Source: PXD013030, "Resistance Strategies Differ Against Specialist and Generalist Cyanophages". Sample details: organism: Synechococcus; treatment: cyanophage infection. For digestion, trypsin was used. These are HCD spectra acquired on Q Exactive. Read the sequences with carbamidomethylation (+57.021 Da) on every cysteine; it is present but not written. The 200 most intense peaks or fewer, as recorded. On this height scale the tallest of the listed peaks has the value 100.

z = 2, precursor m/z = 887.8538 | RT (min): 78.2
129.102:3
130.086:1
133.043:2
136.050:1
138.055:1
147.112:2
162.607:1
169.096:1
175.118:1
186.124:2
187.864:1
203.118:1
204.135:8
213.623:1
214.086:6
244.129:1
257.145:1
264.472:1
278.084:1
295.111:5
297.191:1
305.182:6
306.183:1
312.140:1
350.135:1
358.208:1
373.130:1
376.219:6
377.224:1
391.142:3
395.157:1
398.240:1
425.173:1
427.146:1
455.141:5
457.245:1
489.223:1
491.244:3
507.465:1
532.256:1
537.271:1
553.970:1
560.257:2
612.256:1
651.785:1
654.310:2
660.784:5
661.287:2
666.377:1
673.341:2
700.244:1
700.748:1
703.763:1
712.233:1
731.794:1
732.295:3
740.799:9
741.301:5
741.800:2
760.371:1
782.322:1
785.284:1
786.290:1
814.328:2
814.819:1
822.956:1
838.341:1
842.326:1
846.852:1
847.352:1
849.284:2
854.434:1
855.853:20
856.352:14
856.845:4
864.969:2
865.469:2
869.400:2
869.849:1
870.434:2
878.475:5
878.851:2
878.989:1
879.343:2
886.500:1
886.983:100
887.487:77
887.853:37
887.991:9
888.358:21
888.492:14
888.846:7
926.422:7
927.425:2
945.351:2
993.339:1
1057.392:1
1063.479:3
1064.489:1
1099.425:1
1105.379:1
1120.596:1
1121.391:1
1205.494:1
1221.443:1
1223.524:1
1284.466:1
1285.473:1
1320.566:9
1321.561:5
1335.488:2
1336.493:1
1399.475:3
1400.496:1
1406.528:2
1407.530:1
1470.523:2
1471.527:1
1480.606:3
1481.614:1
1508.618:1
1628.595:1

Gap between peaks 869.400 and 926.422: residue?
The spacing of 57.022 matches glycine (G), whose residue mass is 57.021.

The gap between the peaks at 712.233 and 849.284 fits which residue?
It works out to 137.051, which fits histidine (H) (residue mass 137.059).

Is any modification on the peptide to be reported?
Yes. What should be reported: oxidation on M2.

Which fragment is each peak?
129.10 (y1-H2O) | 130.09 (y1-NH3) | 133.04 (Imm-C(cam)) | 147.11 (y1) | 186.12 (y2-H2O) | 204.14 (y2) | 295.11 (b2) | 305.18 (y3) | 306.18 (y3 iso1) | 350.14 (internal-YDA) | 358.21 (y4-H2O) | 376.22 (y4) | 377.22 (y4 iso1) | 391.14 (b3-CH4SO) | 427.15 (a3) | 455.14 (b3) | 491.24 (y5) | 612.26 (y11(2+)) | 651.79 (y12-H2O(2+)) | 654.31 (y6) | 660.78 (y12(2+)) | 661.29 (y12(2+) iso1) | 700.24 (b11(2+)) | 700.75 (b11(2+) iso1) | 712.23 (b5) | 731.79 (y13-H2O(2+)) | 732.30 (y13-NH3(2+)) | 740.80 (y13(2+)) | 741.30 (y13(2+) iso1) | 741.80 (y13(2+) iso2) | 782.32 (y14-CH4SO(2+)) | 785.28 (b6-CH4SO) | 786.29 (b6-CH4SO iso1) | 814.33 (y14(2+)) | 849.28 (b6) | 855.85 (prec-CH4SO(2+)) | 856.35 (prec-CH4SO(2+) iso1) | 869.40 (y8) | 878.85 (prec-H2O(2+)) | 887.85 (prec(2+)) | 888.36 (prec(2+) iso1) | 926.42 (y9) | 927.43 (y9 iso1) | 993.34 (b8) | 1057.39 (b9-CH4SO) | 1063.48 (y10) | 1064.49 (y10 iso1) | 1121.39 (b9) | 1205.49 (y11-H2O) | 1223.52 (y11) | 1284.47 (b10) | 1285.47 (b10 iso1) | 1320.57 (y12) | 1321.56 (y12 iso1) | 1335.49 (b11-CH4SO) | 1336.49 (b11-CH4SO iso1) | 1399.48 (b11) | 1406.53 (b12-CH4SO) | 1407.53 (b12-CH4SO iso1) | 1470.52 (b12) | 1471.53 (b12 iso1) | 1480.61 (y13) | 1481.61 (y13 iso1) | 1628.60 (b14)

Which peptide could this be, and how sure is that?
FM[Oxidation]CPCHGSQYDATGK
Conf.: high

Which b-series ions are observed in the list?
b2, b3, b5, b6, b8, b9, b10, b11, b12 and b14.

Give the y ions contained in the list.
y1, y2, y3, y4, y5, y6, y8, y9, y10, y11, y12, y13 and y14.